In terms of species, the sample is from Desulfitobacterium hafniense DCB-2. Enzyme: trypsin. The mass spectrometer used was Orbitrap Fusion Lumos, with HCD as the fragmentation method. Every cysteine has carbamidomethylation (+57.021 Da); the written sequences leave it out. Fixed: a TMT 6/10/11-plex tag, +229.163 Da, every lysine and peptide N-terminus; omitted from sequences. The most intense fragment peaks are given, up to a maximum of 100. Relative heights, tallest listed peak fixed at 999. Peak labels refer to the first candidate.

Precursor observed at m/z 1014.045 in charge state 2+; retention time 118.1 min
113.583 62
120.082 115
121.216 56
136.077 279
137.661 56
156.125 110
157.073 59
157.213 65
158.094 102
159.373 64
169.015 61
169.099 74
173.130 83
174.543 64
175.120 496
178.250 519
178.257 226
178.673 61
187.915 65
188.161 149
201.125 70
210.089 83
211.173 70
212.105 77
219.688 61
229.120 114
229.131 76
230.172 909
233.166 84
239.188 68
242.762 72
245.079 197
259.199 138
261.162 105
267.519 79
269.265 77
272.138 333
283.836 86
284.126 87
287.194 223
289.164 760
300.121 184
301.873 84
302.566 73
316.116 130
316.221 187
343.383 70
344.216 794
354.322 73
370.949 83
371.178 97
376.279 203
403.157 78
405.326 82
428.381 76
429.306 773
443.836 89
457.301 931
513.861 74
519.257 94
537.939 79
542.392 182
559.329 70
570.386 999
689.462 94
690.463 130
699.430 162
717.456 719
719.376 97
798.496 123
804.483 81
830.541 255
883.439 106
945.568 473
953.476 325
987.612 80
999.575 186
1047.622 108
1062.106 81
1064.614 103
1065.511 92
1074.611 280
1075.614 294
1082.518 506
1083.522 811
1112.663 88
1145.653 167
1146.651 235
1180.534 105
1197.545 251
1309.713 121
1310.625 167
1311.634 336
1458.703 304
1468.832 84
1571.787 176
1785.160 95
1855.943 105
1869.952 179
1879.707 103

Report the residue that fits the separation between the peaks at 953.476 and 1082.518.
Observed difference: 129.042. Matching residue: glutamate (E). Residue mass: 129.043.

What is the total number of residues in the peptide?
The peptide has 16 residues.

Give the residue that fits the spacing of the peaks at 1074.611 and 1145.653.
That is a gap of 71.042, so it matches alanine (A) (residue mass 71.037).

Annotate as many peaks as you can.
175.120 [y1 +R], 289.164 [y2 +N], 519.257 [y4 +TE], 719.376 [y6 +SL], 953.476 [y8 +AY], 1082.518 [y9 +E], 1197.545 [y10 +D], 1310.625 [y11 +I], 287.194 [b1 +G], 344.216 [b2 +G], 457.301 [b3 +I], 570.386 [b4 +L], 717.456 [b5 +F], 830.541 [b6 +I], 945.568 [b7 +D], 1074.611 [b8 +E], 1145.653 [b9 +A], 158.094 [y1-NH3], 272.138 [y2-NH3], 259.199 [a1], 316.221 [a2], 429.306 [a3], 542.392 [a4], 689.462 [a5], 173.130 [int SL-CO], 201.125 [int SL], 229.120 [int ID], 233.166 [int LF-CO], 245.079 [int DE], 261.162 [int LF], 316.116 [int DEA], 120.082 [imm F], 136.077 [imm Y], 230.172 [intact tag], 1075.614 [b8 isotope], 1146.651 [b9 isotope]

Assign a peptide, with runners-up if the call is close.
GGILFIDEAYSLTENR
Reliability: secure, 99%

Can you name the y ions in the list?
y1, y2, y4, y6, y8, y9, y10 and y11.